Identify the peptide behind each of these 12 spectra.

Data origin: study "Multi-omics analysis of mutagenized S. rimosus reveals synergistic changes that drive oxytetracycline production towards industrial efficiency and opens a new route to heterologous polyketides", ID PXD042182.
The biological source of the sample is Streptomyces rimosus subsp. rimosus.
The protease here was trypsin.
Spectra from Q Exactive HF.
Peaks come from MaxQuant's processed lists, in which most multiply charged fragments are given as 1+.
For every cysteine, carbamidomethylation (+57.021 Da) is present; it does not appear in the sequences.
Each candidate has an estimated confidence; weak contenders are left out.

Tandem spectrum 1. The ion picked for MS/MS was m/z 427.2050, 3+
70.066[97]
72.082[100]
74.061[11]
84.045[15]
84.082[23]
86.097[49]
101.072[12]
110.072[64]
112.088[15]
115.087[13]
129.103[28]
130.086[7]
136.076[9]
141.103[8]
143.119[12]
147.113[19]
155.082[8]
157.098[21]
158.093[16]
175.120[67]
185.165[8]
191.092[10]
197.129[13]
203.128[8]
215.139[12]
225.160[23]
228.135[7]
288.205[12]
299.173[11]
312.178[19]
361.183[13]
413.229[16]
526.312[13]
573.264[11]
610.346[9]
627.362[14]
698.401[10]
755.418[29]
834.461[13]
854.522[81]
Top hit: SSQHVPAPDADR, 90%
Fragment annotation:
70.066	Imm-P
72.082	Imm-V
84.045	Imm-Q-NH3
101.072	Imm-Q
110.072	Imm-H
112.088	Imm-R-NH3
158.093	y1-NH3
175.120	y1
361.183	y3
573.264	y5

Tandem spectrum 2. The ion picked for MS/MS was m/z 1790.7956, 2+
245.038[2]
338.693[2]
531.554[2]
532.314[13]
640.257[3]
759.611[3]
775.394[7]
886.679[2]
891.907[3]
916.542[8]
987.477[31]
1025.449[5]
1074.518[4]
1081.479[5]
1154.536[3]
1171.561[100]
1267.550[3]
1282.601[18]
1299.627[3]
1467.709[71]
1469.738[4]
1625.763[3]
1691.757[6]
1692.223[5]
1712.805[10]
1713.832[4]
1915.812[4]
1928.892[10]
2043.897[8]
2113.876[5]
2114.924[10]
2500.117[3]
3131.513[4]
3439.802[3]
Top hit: AGAPAAGPESGSGAGEQAADTDSGTPAQPSPDQDSGAAVK, 90%
Fragment annotation:
532.314	y6
640.257	internal-PSPDQD
775.394	y8
987.477	y10
1074.518	y11
1081.479	b14
1154.536	y12-NH3
1171.561	y12
1267.550	b16
1282.601	y13-NH3
1299.627	y13
1467.709	y15
1625.763	y17
1712.805	y18
1928.892	y20
2043.897	y21
2113.876	b25
2114.924	y22
2500.117	y26

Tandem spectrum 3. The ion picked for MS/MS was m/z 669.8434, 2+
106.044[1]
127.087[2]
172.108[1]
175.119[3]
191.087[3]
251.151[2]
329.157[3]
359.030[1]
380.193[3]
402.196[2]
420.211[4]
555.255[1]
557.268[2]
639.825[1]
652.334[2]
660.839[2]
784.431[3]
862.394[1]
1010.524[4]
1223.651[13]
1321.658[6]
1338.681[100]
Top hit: DGRPEPKPGTER, 90%
Fragment annotation:
175.119	y1
329.157	b3
555.255	b5
660.839	precursor-H2O++
784.431	y7
1010.524	y9
1223.651	y11
1338.681	precursor

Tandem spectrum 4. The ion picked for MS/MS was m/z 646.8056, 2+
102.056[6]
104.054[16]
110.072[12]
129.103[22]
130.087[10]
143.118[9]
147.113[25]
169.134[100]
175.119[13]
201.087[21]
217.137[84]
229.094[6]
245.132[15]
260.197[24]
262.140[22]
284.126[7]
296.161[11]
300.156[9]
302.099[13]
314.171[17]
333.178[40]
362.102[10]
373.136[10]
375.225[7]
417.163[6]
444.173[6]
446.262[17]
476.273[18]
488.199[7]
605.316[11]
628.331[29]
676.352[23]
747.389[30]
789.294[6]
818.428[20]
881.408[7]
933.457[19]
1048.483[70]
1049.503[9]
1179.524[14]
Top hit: LMDDAAAETDIK, 99%
Fragment annotation:
102.056	Imm-E
104.054	Imm-M
129.103	y1-H2O
130.087	y1-NH3
147.113	y1
201.087	internal-AE
217.137	a2
245.132	b2
260.197	y2
302.099	internal-DDA
362.102	internal-MDD
373.136	internal-DDAA
375.225	y3
417.163	internal-AETD
476.273	y4
605.316	y5
676.352	y6
747.389	y7
818.428	y8
933.457	y9
1048.483	y10
1179.524	y11

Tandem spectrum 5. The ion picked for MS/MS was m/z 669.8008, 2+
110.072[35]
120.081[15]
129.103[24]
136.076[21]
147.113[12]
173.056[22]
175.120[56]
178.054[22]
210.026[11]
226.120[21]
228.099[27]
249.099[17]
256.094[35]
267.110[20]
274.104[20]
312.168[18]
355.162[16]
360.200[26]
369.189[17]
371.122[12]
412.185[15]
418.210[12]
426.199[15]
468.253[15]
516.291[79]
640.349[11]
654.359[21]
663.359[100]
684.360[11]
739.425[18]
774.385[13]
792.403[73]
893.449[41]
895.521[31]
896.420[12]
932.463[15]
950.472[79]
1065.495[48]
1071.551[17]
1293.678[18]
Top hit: DGTDGTEFGVNAR, 99%
Fragment annotation:
120.081	Imm-F
173.056	b2
175.120	y1
256.094	b3-H2O
274.104	b3
360.200	y3
371.122	b4-H2O
418.210	internal-FGVN
516.291	y5
663.359	y6
774.385	y7-H2O
792.403	y7
893.449	y8
932.463	y9-H2O
950.472	y9
1065.495	y10

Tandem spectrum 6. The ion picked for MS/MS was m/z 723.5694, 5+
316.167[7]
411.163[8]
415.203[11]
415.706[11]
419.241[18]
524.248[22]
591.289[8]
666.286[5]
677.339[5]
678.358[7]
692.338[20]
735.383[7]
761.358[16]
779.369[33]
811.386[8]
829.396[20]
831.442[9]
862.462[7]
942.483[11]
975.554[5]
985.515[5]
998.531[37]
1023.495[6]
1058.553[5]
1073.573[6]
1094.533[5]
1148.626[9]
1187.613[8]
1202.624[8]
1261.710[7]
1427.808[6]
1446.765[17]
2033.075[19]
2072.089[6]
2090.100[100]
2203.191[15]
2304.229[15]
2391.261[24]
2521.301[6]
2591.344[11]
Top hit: TGHDLPGTPFAESTIGPEQRPWLALLHTGDFPR, 99%
Fragment annotation:
316.167	internal-PFA
411.163	b4
415.203	y7++
415.706	y7++ isotope
419.241	y3
524.248	b5
591.289	y5
678.358	y17+++
692.338	y6
761.358	b8-H2O
779.369	b8
811.386	y7-H2O
829.396	y7
942.483	y8
1023.495	b10
1094.533	b11
1187.613	y21-NH3++
2033.075	y17
2072.089	y18-H2O
2090.100	y18
2203.191	y19
2304.229	y20
2391.261	y21
2591.344	y23

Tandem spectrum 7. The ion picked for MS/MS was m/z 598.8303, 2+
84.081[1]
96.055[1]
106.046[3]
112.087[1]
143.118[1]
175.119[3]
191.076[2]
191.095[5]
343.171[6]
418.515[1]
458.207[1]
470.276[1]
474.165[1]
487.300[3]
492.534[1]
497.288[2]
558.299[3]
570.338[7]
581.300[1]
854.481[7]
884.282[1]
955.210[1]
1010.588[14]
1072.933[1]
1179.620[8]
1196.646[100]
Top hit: ADRPAKPAGTGR, 90%
Fragment annotation:
84.081	Imm-K-NH3
112.087	Imm-R-NH3
175.119	y1
343.171	b3
497.288	y10-NH3++
558.299	y6
854.481	y9
1010.588	y10
1196.646	precursor

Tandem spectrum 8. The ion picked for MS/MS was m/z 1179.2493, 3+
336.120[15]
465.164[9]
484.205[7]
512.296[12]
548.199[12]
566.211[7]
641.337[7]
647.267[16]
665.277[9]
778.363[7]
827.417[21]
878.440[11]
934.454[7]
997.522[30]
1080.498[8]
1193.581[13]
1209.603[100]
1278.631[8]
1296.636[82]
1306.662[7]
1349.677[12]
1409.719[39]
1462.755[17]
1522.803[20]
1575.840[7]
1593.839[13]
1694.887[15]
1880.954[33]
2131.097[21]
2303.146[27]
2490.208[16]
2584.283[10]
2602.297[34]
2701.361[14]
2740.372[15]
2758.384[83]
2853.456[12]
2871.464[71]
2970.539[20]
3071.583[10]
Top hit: YGDETVLGVLADGDHLGETALLSPDAVWEHTVR, 99%
Fragment annotation:
336.120	b3
465.164	b4
512.296	y4
548.199	b5-H2O
566.211	b5
641.337	y5
647.267	b6-H2O
665.277	b6
778.363	b7
827.417	y6
934.454	b9
997.522	y8
1209.603	y10
1278.631	y11-H2O
1296.636	y11
1409.719	y12
1522.803	y13
1575.840	y14-H2O
1593.839	y14
1694.887	y15
1880.954	y17
2131.097	y19
2303.146	y21
2584.283	y24-H2O
2602.297	y24
2701.361	y25
2740.372	y26-H2O
2758.384	y26
2853.456	y27-H2O
2871.464	y27
2970.539	y28
3071.583	y29

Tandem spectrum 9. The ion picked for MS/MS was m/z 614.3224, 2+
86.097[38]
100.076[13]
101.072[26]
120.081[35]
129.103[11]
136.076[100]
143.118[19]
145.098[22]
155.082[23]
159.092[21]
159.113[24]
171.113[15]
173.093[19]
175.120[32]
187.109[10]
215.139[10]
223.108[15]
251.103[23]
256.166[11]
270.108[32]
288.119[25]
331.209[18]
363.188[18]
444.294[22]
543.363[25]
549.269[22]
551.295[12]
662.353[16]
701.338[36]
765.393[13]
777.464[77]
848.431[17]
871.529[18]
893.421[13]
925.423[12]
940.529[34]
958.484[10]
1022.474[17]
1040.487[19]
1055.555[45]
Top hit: ATDYYAVLGVR, 99%
Fragment annotation:
86.097	Imm-L/I
136.076	Imm-Y
143.118	internal-AV-CO
145.098	a2
155.082	b2-H2O
171.113	internal-AV
173.093	b2
175.120	y1
270.108	b3-H2O
288.119	b3
331.209	y3
444.294	y4
543.363	y5
777.464	y7
940.529	y8
1055.555	y9

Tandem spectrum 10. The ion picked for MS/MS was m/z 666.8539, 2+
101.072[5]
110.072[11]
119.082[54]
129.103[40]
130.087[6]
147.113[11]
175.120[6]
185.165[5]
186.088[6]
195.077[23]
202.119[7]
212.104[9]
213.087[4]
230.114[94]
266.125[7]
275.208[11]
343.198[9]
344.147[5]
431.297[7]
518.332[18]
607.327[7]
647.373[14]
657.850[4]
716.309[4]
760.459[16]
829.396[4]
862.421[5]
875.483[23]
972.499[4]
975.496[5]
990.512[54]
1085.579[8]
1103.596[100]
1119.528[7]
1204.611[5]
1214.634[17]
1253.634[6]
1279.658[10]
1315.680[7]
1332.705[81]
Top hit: TQLDDLESGVKK, 99%
Fragment annotation:
101.072	Imm-Q
129.103	y1-H2O
130.087	y1-NH3
147.113	y1
202.119	a2
212.104	b2-H2O
213.087	b2-NH3
230.114	b2
275.208	y2
343.198	b3
344.147	internal-LDD
431.297	y4
518.332	y5
607.327	y11-H2O++
647.373	y6
657.850	precursor-H2O++
760.459	y7
875.483	y8
972.499	y9-H2O
990.512	y9
1085.579	y10-H2O
1103.596	y10
1214.634	y11-NH3
1332.705	precursor

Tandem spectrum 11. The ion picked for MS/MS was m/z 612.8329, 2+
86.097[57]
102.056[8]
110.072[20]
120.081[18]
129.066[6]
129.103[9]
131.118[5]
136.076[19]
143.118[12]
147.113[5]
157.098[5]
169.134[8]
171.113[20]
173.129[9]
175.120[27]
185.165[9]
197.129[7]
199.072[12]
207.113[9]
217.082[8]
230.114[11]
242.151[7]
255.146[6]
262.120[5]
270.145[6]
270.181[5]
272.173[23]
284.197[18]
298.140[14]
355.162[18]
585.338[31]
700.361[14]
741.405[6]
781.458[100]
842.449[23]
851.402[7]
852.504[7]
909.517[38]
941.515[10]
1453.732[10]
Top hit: ESVGAPVPALER, 99%
Fragment annotation:
86.097	Imm-L/I
102.056	a1
129.066	internal-GA
129.103	internal-VG-CO
157.098	internal-VG
169.134	internal-PV-CO
175.120	y1
197.129	internal-PV
199.072	b2-H2O
217.082	b2
298.140	b3-H2O
355.162	b4-H2O
585.338	y5
781.458	y7
852.504	y8
909.517	y9

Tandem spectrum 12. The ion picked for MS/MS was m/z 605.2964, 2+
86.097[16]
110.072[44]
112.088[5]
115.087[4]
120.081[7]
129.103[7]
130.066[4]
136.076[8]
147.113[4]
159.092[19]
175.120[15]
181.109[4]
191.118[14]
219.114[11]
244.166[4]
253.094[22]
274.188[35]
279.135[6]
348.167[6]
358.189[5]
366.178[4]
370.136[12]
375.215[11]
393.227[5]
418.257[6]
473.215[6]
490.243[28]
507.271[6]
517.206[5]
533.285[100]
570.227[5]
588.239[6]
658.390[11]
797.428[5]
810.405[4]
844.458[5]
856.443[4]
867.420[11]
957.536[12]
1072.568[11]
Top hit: VGWGSAAGYVDK, 90%
Fragment annotation:
129.103	a2
136.076	Imm-Y
147.113	y1
159.092	Imm-W
810.405	y8
867.420	y9